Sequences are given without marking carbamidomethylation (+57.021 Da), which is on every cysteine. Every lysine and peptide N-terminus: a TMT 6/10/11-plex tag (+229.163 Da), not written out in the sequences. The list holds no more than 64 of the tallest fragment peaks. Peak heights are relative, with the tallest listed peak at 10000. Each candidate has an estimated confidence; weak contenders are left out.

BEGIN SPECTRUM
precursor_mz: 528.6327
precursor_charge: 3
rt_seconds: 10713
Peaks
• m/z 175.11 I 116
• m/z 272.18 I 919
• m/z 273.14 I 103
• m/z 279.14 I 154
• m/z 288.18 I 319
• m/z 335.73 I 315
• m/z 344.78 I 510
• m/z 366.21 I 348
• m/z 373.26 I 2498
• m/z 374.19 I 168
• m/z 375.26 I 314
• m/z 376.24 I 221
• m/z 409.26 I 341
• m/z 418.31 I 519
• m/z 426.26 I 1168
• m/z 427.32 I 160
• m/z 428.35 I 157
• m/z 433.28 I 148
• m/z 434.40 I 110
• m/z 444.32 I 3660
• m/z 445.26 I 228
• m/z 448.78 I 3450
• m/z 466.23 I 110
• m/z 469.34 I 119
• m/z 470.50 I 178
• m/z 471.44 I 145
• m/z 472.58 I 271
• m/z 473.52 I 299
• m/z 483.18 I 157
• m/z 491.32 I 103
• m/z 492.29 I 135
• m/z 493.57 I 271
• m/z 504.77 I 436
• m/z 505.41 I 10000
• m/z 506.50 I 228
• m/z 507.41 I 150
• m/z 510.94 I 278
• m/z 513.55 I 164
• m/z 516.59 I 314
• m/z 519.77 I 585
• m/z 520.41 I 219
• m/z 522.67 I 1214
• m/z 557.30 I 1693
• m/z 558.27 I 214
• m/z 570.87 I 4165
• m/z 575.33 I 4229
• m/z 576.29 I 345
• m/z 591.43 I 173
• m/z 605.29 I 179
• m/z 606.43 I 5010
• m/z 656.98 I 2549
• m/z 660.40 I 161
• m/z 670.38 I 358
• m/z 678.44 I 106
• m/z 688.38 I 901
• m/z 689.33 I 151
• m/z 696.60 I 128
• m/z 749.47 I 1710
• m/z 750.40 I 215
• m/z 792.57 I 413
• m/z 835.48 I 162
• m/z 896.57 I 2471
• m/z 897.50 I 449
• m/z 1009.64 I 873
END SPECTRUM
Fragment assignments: 272.18 y2; 373.26 y3; 444.32 y4; 575.33 y5; 288.18 y5^2; 688.38 y6; 344.78 y6^2; 835.48 y7; 418.31 y7^2; 749.47 b5; 896.57 b6; 448.78 b6^2; 1009.64 b7; 505.41 b7^2; 570.87 b8^2; 606.43 b9^2; 656.98 b10^2; 426.26 y4-18; 557.30 y5-18; 670.38 y6-18; 335.73 y6-18^2; 409.26 y7-18^2; 522.67 prec-18^3; 374.19 y3 isotope; 427.32 y4-18 isotope; 445.26 y4 isotope; 576.29 y5 isotope; 689.33 y6 isotope; 750.40 b5 isotope; 897.50 b6 isotope
Top candidate: VVYSAFLMATPR
Chance of being right: 0.99
Precursor error: +1.2 ppm
Matched intensity: 88%
Backbone bonds with an ion: 6 of 11
Organism: Homo sapiens

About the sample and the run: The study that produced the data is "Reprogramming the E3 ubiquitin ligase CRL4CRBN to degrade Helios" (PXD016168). Species: Homo sapiens. Recorded for this sample: run type: fraction series; strain: Jurkat; material: cells; health: T-cell acute lymphoblastic leukemia cell line; time: 4 hours; tmt channels: vehicle (DMSO) x3, ALV1 1 µM, ALV2 1 µM; fraction: 10. The sample was digested using trypsin. Instrument: Orbitrap Fusion Lumos (fragmentation by CID). Fragment tolerance: 0.5 m/z.